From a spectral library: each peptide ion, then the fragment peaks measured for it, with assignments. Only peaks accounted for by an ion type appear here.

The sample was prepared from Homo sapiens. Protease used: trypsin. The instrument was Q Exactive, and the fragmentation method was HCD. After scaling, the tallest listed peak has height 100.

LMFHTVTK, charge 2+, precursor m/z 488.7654
110.071 87 immonium H
120.080 91 immonium F
129.102 100 y1-H2O+
130.086 48 y1-NH3+
147.112 82 y1+
217.134 97 a2+
245.128 44 b2+
248.160 16 y2+
448.276 11 y4+
585.335 11 y5+
732.401 30 y6+
Confidence: 0.98